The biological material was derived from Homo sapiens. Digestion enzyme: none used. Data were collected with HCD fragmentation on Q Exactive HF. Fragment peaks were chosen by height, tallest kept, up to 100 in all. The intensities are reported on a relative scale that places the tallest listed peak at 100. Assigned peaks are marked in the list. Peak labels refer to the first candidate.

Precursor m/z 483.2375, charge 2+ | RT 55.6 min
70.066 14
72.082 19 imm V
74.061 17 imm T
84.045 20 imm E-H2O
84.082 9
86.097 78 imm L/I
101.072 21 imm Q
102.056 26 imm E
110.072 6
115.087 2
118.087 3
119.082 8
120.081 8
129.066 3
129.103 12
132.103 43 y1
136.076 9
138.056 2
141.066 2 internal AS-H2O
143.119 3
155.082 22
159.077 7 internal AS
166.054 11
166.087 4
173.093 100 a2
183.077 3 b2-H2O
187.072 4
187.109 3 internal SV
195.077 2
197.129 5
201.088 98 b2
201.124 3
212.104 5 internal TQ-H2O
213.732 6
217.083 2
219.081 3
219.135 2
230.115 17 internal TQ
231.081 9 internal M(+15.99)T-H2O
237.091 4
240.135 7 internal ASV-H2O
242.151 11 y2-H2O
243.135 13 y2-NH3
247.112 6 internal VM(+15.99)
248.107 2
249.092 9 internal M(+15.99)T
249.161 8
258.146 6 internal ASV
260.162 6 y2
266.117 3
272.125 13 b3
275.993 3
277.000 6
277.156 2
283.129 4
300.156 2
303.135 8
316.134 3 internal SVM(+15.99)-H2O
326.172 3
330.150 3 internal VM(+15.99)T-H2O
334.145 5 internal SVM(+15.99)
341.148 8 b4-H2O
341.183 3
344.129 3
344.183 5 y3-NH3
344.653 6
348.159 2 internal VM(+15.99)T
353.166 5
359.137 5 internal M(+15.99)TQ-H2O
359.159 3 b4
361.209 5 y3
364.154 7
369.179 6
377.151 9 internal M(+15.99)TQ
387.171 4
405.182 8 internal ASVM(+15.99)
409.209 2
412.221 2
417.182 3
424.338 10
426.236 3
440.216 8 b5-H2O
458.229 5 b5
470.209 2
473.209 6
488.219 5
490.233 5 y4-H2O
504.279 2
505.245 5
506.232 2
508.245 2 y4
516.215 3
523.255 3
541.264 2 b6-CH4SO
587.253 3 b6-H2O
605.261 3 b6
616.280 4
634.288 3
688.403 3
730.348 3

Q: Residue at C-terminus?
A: Leucine or isoleucine, i.e. L/I.

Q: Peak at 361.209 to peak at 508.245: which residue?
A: Taking the difference yields 147.036, in agreement with methionine (M) with oxidation, residue mass 147.035.

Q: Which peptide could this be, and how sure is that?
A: AEASVM(+15.99)TQL
Est. probability: 99%

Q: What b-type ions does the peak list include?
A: b2, b3, b4, b5 and b6.

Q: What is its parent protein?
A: Tyrosine-protein kinase CSK (CSK, P41240), residues 235 to 243.

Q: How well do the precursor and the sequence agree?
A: The m/z calculates to 483.2341, so the error is +7.1 ppm.

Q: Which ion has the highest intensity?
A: The ion observed at m/z 173.093 is a2. It represents the first 2 residues (AE), charge 1+, minus CO.